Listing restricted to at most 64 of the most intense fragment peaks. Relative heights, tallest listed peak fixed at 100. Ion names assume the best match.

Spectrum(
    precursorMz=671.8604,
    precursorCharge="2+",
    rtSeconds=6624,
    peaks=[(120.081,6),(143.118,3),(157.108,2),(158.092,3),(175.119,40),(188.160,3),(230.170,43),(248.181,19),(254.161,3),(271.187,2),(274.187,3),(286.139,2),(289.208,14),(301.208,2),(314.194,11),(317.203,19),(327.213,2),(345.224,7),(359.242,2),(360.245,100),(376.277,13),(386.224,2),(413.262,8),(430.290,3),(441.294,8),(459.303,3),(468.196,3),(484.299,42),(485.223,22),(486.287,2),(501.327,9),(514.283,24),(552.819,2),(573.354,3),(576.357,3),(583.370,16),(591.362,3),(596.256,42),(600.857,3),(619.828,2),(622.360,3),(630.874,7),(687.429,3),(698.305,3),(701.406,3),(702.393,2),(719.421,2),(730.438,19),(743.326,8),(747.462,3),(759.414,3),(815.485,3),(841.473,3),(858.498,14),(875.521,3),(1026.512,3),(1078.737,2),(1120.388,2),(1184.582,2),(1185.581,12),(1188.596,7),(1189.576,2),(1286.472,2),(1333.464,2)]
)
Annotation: 175.12 (y1), 430.29 (y3), 501.33 (y4), 747.46 (y6), 875.52 (y7), 1026.51 (y8), 317.20 (b1), 468.20 (b2), 596.26 (b3), 743.33 (b4), 157.11 (y1-H2O), 158.09 (y1-NH3), 314.19 (y2-NH3), 413.26 (y3-NH3), 484.30 (y4-NH3), 583.37 (y5-NH3), 730.44 (y6-NH3), 858.50 (y7-NH3), 289.21 (a1), 327.21 (int. AVR), 120.08 (imm(F)), 230.17 (whole tag)
Assignment: (+229.16)-SC(+47.98)QFVAVRR, probability 0.90
Monoisotopic mass: 1341.7026 Da
Precursor mass error: +2.7 ppm
Cleavages seen: 7 of 8
Protein's organism: Homo sapiens
Observed mass: 1341.706 Da

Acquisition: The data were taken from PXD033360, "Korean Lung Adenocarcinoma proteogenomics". Organism: Homo sapiens. Recorded for this sample: material: lung tissue; clinical group: never-smoker lung adenocarcinoma without EGFR or ALK alteration; extract: tryptic peptides, high-pH reversed-phase fraction, global proteome; fraction: 16. Digestion enzyme: trypsin. These are HCD spectra acquired on Q Exactive.